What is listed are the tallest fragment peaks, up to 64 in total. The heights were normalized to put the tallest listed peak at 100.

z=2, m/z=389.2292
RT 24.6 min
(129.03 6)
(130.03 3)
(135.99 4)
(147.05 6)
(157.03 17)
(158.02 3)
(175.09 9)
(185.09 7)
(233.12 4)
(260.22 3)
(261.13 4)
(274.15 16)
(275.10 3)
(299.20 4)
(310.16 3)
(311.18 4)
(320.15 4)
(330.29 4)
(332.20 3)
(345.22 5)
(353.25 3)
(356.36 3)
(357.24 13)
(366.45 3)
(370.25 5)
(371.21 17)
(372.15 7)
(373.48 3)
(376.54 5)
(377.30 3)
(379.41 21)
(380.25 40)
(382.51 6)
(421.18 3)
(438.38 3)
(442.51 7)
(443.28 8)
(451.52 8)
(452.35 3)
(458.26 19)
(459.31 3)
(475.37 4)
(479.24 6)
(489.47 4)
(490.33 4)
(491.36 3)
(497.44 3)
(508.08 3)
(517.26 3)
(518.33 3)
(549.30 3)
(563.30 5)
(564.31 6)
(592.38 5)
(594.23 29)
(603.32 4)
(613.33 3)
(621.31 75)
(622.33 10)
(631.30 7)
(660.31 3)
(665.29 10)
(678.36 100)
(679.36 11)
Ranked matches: {"VGYTPIK": 0.99}
Modifications: none
Precursor mass error: +0.8 ppm
Matched intensity: 54%
Backbone bonds with an ion: 6 of 6
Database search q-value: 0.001
Measured neutral mass: 776.444 Da
Residues whose order the peaks leave open: none
Marked peaks: 135.99 (immonium Y), 147.05 (y1), 157.03 (b2), 260.22 (y2), 320.15 (b3), 357.24 (y3), 380.25 (precursor-H2O 2+), 421.18 (b4), 458.26 (y4), 459.31 (y4 M+1), 613.33 (b6-H2O), 621.31 (y5), 622.33 (y5 M+1), 631.30 (b6), 660.31 (y6-H2O), 678.36 (y6), 679.36 (y6 M+1)

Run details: Peptides were produced with trypsin as the protease. Fragmentation was carried out by CID, with LTQ Orbitrap Velos as the instrument. The fragment scans are low resolution (about ±0.5 m/z).